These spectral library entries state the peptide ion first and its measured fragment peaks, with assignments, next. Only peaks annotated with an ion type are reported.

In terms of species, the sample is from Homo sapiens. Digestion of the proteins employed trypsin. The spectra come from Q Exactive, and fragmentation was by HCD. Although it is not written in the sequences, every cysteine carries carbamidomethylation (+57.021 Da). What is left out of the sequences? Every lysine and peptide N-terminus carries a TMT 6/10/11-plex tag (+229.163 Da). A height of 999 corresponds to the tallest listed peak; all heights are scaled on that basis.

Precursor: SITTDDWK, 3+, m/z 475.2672
159.09 564 imm. W
230.17 370 cleaved tag
273.17 88 y2-NH3++
289.21 81 a1
317.20 365 b1
376.28 999 y1
402.29 177 a2
412.28 19 b2-H2O
430.29 377 b2
503.34 23 a3
513.32 210 b3-H2O
531.33 224 b3
562.35 260 y2
614.37 81 b4-H2O
632.38 29 b4
677.38 31 y3
747.41 86 b5
792.41 27 y4
862.43 156 b6
Chance of being right: 99%

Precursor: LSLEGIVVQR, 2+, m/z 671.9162
158.09 57 y1-NH3
175.12 618 y1
228.13 73 int(VQ)
230.17 999 cleaved tag
286.15 280 y2-NH3
300.16 39 int(LEG)
303.18 137 y2
315.26 359 a1
343.25 409 b1
387.19 40 int(SLEG)
402.24 63 y3
402.29 43 a2
430.29 355 b2
484.29 42 y4-NH3
501.31 71 y4
515.38 37 a3
543.37 107 b3
662.91 57 prec-H2O++
729.43 835 b5
800.46 87 y7
814.52 237 a6
842.52 814 b6
913.55 85 y8
941.59 462 b7
1000.58 730 y9
1040.66 198 b8
Chance of being right: 99%

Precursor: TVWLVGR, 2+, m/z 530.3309
158.09 311 y1-NH3
159.09 292 imm. W
175.12 656 y1
215.11 258 y2-NH3
230.17 999 cleaved tag
232.14 184 y2
272.18 90 int(WL-CO)
286.15 164 int(VW)
300.17 148 int(WL)
303.22 164 a1
314.18 137 y3-NH3
331.22 403 b1
399.24 126 int(VWL)
402.29 120 a2
430.29 717 b2
444.29 138 y4
588.37 208 a3
613.34 72 y5-NH3
616.37 981 b3
630.37 267 y5
701.46 94 a4
729.45 954 b4
828.52 112 b5
Chance of being right: 99%